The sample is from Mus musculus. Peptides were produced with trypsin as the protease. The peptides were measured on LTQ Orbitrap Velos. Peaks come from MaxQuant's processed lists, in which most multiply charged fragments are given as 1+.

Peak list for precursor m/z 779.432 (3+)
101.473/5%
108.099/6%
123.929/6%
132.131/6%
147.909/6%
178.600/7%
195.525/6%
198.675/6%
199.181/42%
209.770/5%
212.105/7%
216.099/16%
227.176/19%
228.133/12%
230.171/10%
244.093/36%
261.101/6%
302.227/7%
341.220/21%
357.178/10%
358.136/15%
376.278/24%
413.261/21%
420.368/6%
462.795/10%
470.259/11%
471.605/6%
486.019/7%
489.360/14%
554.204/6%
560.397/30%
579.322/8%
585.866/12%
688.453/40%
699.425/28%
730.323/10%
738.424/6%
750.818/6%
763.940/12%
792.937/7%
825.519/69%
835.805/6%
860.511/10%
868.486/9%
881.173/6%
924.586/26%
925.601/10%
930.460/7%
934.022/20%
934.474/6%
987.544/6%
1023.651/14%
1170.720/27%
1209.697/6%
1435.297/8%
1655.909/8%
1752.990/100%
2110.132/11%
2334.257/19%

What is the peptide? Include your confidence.
1. ILNENPEENLFVVHQAIK[TMT6plex] (99%)

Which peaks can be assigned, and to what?
1752.990 (y13), 825.519 (y5), 199.181 (a2), 688.453 (y4), 244.093 (int(NE)), 560.397 (y3), 699.425 (y10²⁺), 1170.720 (y8), 924.586 (y6), 376.278 (y1), 413.261 (y5²⁺), 341.220 (b3), 934.022 (y14²⁺), 227.176 (b2), 216.099 (int(NE-CO)), 358.136 (int(NEN)), 1023.651 (y7), 489.360 (y2), 763.940 (y11²⁺), 228.133 (int(LN)), 585.866 (y8²⁺), 2110.132 (y16), 470.259 (b4), 357.178 (int(LNE)), 462.795 (y6²⁺), 230.171 (intact tag), 868.486 (y13-NH3²⁺), 1655.909 (y12), 212.105 (int(NP))

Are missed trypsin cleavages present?
It has none.

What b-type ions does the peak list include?
b2, b3 and b4.

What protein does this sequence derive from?
Ermin (Ermn, Q5EBJ4), residues 78 to 95.

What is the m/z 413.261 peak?
m/z 413.261, ion y5²⁺, the last 5 residues (HQAIK), charge 2+.